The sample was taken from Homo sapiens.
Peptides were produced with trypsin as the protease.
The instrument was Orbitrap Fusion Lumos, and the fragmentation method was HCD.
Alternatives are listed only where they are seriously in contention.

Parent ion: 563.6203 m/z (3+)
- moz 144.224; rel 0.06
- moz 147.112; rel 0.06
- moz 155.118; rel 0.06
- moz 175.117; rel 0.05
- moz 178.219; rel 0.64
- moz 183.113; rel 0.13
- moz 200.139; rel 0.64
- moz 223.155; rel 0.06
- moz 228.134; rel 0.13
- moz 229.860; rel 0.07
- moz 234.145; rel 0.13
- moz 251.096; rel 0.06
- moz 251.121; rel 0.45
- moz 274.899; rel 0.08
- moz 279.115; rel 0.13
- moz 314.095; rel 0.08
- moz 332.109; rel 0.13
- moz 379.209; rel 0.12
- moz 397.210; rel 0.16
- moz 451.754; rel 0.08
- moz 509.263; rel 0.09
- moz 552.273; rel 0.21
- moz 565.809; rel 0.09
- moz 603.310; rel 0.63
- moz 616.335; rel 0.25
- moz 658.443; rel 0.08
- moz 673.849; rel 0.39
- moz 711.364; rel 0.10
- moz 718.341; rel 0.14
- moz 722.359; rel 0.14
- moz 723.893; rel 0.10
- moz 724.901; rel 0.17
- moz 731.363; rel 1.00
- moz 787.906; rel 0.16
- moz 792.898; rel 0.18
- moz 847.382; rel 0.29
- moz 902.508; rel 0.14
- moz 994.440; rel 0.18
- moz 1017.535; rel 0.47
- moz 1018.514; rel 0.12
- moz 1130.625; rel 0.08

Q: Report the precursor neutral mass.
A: Neutral mass = 3 × (m/z − 1.00728) = 1687.839 Da.

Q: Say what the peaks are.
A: 147.11 = y1 +K, 658.44 = y4 +K[GG]LR, 902.51 = y6 +DE, 451.75 = y6++, 1017.54 = y7 +D, 509.26 = y7++, 1130.63 = y8 +I, 565.81 = y8++, 616.34 = y9++ +T, 673.85 = y10++ +D, 731.36 = y11++ +D, 787.91 = y12++ +L, 228.13 = b2 +NL, 722.36 = y11-H2O++, 200.14 = a2, 332.11 = int(DDT)

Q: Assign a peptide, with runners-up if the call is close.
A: NLDDTIDDEK[GG]LRK
Confidence: good, 95%
Competing matches: none

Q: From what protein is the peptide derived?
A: Polyadenylate-binding protein 4 (PABPC4, Q13310), residues 300 to 312.

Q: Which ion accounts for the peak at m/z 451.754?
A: It is y6++ at m/z 451.754: the last 6 residues (DEKLRK), charge 2+.